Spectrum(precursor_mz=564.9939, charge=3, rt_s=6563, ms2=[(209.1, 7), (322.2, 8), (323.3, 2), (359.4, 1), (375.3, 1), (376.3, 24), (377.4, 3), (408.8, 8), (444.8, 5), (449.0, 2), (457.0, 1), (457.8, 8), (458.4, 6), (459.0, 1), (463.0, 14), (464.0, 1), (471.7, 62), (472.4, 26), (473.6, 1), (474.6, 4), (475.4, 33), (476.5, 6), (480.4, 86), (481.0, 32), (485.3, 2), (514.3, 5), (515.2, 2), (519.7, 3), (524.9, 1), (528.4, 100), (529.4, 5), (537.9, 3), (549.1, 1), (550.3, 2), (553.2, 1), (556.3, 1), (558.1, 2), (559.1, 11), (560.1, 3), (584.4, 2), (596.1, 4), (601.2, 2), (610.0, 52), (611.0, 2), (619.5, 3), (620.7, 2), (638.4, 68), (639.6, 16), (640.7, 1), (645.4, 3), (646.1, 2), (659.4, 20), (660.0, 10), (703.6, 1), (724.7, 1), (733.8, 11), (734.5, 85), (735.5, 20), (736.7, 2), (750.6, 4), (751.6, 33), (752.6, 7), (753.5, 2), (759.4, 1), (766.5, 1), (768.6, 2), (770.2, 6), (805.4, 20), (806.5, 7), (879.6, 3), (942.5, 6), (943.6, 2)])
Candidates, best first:
  [+229.1629]-IFEDAHLYVK[+229.1629]	very strong, 99%
Molecular formula: C75[13C]8H127N15[15N]2O20 | Calculated monoisotopic mass: 1691.9652 Da | Bonds covered: 7 of 9 | Protein: Dynein axonemal heavy chain 8 (DNAH8, A0A671YVZ2)
Fragment assignments: 376.3 -> y1; 377.4 -> y1 isotope; 444.8 -> y5++; 458.4 -> y2-NH3; 463.0 -> b6-H2O++; 471.7 -> b6++; 472.4 -> b2-H2O; 475.4 -> y2; 476.5 -> y2 isotope; 480.4 -> y6++; 528.4 -> b7++; 537.9 -> y7++; 559.1 -> precursor-H2O+++; 610.0 -> b8++; 619.5 -> b3; 620.7 -> b3 isotope; 638.4 -> y3; 659.4 -> b9++; 734.5 -> b4; 735.5 -> b4 isotope; 751.6 -> y4; 752.6 -> y4 isotope; 805.4 -> b5; 806.5 -> b5 isotope; 942.5 -> b6; 943.6 -> b6 isotope

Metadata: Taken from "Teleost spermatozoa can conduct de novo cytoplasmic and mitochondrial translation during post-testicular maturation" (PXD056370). The sample was sourced from Sparus aurata. Digestion of the proteins employed trypsin. Fragmentation method: CID. Fragment tolerance: 0.5 m/z.